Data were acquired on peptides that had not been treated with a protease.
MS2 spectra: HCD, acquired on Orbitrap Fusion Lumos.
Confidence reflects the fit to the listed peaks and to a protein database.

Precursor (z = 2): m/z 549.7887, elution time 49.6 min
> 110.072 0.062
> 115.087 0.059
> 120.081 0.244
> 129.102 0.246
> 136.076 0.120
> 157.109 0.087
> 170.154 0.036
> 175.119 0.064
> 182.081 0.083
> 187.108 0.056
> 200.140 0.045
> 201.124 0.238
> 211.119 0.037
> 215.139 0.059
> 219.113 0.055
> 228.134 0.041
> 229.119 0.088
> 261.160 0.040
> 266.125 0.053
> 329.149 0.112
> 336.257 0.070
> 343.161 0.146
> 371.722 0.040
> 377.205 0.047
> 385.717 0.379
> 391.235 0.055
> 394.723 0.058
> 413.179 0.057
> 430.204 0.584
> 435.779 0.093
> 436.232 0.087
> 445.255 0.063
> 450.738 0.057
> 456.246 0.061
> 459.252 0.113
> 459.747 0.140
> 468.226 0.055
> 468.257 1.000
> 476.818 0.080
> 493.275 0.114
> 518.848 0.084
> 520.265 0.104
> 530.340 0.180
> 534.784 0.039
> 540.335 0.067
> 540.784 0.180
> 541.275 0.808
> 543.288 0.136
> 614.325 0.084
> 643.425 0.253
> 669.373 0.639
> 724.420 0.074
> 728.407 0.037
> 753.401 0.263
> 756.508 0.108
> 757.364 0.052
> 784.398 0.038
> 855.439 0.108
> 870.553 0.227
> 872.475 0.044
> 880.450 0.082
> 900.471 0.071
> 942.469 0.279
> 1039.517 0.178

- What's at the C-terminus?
  Tyrosine [Y].

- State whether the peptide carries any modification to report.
  The answer is no.

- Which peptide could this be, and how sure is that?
  RSADLARFY
Chance of being right: 0.99

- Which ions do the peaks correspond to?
  120.081 = immonium F | 136.076 = immonium Y | 182.081 = y1 | 201.124 = DL-CO internal | 229.119 = DL internal | 329.149 = y2 | 377.205 = b7-NH3^2+ | 385.717 = b7^2+ | 413.179 = b4-NH3 | 430.204 = b4 | 450.738 = b8-NH3^2+ | 459.252 = b8^2+ | 468.226 = y3-NH3 | 540.784 = prec-H2O^2+ | 541.275 = prec-NH3^2+ | 543.288 = b5 | 614.325 = b6 | 669.373 = y5 | 753.401 = b7-NH3 | 784.398 = y6 | 855.439 = y7 | 900.471 = b8-NH3 | 942.469 = y8